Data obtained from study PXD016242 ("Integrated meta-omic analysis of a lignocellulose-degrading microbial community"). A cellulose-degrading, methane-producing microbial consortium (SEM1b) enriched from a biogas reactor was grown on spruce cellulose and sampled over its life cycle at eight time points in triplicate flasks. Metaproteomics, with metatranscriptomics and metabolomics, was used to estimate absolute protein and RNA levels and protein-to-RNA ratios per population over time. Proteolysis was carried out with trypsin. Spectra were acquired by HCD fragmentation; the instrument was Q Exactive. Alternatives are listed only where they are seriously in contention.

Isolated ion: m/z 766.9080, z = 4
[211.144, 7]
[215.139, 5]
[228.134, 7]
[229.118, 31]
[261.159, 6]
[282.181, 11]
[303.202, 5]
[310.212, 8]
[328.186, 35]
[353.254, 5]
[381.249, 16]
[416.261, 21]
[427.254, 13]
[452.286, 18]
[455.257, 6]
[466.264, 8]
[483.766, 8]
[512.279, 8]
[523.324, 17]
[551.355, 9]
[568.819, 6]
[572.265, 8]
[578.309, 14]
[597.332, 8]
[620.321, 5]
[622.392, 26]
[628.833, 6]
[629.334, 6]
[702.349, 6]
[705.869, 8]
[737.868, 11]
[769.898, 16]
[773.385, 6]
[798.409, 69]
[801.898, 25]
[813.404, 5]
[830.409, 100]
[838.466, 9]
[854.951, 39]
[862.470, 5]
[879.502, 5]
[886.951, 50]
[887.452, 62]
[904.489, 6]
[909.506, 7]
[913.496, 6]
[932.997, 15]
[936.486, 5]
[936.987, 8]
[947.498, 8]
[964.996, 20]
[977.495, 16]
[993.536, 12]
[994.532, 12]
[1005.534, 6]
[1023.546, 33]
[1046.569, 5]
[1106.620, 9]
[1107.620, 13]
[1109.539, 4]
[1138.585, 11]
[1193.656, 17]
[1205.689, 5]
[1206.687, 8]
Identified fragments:
416.261  y3
578.309  y9^2+
628.833  y10^2+
702.349  y11^2+
737.868  y12^2+
773.385  y13^2+
801.898  y14^2+
830.409  y15^2+
886.951  y16^2+
936.486  y17^2+
964.996  y18^2+
282.181  b3
381.249  b4
452.286  b5
523.324  b6
622.392  b7
838.466  b9
909.506  b10
1023.546  b12
1193.656  b14
1138.585  y9-17
620.321  y10-17^2+
705.869  y12-64^2+
769.898  y14-64^2+
798.409  y15-64^2+
854.951  y16-64^2+
904.489  y17-64^2+
932.997  y18-64^2+
1005.534  b12-18
353.254  a4
211.144  int PL
228.134  int GGL
310.212  int PLV
551.355  int PLVAAV
629.334  y10^2+ iso1
887.452  y16^2+ iso1
936.987  y17^2+ iso1
Plausible peptides:
#1 APLVAAVSEAGGLGVLGGAAM[Oxidation]TPEELRDQIR, 98%
Mods: oxidation on M21; Formula: C131H222N38O44S; Theoretical neutral mass: 3063.6023 Da; Protein match: Enoyl-(Acyl-carrier-protein) reductase II (COPRO5265_0249, B5Y770); Location: 25-55; Protein's organism: Coprothermobacter proteolyticus
Further peaks fit a co-eluting peptide: DIVVLNSAAALYVGK [z=2] - b2 229.118, y3 303.202, b3 328.186, b4 427.254, y4 466.264, y10 993.536, y11 1106.620, y12 1205.689